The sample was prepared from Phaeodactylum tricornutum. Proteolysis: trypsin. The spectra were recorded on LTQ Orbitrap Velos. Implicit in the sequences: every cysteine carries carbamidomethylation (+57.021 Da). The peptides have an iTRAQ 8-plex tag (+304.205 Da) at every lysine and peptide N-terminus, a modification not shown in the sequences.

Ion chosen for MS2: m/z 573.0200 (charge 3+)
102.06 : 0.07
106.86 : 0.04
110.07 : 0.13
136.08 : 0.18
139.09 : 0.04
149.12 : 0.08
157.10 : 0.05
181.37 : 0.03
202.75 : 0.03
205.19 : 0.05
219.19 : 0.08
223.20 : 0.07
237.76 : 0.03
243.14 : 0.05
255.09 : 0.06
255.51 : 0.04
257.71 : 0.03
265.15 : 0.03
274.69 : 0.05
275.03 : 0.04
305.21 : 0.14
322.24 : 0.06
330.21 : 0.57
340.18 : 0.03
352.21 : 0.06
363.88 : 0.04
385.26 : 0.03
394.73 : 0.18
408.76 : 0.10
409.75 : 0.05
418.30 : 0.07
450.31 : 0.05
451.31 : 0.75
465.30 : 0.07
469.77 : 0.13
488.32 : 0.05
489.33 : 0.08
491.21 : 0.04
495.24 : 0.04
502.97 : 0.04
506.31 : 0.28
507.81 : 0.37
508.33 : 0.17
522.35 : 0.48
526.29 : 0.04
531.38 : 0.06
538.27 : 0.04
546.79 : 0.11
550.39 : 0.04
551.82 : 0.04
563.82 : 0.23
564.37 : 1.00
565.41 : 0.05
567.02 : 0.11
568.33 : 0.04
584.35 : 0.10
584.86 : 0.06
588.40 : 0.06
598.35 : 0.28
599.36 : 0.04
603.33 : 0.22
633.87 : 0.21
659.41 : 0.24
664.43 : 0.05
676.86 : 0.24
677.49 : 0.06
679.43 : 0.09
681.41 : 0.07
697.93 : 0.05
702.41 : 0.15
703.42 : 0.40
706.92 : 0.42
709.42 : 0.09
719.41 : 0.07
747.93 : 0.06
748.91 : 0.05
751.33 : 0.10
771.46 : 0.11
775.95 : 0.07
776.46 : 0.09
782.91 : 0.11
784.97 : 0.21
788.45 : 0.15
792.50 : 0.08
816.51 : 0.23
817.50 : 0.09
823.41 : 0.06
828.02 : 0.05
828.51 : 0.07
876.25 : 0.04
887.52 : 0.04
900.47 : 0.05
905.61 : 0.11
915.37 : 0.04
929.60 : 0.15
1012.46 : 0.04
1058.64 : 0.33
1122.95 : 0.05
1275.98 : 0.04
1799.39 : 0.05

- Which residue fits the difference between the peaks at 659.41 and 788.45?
  They sit 129.04 apart, and that matches glutamine (Q) with deamidation (residue mass 129.04).

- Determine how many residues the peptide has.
  Residues: 10.

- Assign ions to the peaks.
  y1 (451.31), y2 (522.35), y3 (659.41), y3++ (330.21), y4 (788.45), y4++ (394.73), y6++ (507.81), b2 (489.33), b3 (588.40), b4 (703.42), b5 (816.51), b6 (929.60), b7 (1058.64), b8++ (598.35), b9++ (633.87), precursor-H2O+++ (567.02), Imm-H (110.07)

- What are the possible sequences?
  ALVDLLQ[+0.9840]HAK 0.99

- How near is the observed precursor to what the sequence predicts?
  Calculation gives m/z 573.0205, hence an error of -0.8 ppm.

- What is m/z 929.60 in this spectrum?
  The peak at m/z 929.60 is b6: the first 6 residues (ALVDLL), charge 1+.